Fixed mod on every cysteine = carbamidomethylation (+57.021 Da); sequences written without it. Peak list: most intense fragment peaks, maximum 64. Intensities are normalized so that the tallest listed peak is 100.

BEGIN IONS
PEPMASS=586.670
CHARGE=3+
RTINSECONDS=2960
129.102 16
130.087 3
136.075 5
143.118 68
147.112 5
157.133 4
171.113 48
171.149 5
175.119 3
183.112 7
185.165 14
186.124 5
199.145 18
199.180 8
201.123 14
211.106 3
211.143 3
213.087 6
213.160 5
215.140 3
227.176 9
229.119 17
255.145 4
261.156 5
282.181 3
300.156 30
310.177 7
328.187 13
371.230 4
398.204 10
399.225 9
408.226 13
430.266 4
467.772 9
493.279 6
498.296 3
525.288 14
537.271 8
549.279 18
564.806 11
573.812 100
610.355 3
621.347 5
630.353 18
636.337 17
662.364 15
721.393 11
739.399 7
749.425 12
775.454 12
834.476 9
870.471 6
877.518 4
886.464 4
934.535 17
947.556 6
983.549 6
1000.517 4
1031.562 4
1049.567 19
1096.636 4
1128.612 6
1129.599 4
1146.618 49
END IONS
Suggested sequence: GKSVQEALGILLYNPR
Certainty: 90%
Close rivals: none
PTMs: none | Molecular formula: C79H132N22O23 | Calculated mass: 1756.9836 Da | Bonds covered: 6 of 15 | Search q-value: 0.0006 | Source protein: Large ribosomal subunit protein uL22 (rplV, B0MGU2) | Residues: 45-60 | Protein's organism: Anaerostipes caccae | Order not shown by the fragments: G1-K2, S3-G9, Y13-P15
Ion assignments: {"136.075": "imm. Y", "175.119": "y1", "186.124": "b2", "255.145": "b3-H2O", "549.279": "y4", "621.347": "y11-NH3^2+", "662.364": "y5", "775.454": "y6", "870.471": "b9", "983.549": "b10", "1096.636": "b11"}

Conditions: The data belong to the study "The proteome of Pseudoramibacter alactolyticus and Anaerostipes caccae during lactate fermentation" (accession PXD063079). The study's record names Anaerostipes caccae and Pseudoramibacter alactolyticus. Recorded for this sample: material: cells; time: mid-exponential phase. The proteins underwent trypsin digestion. These are HCD spectra acquired on Q Exactive.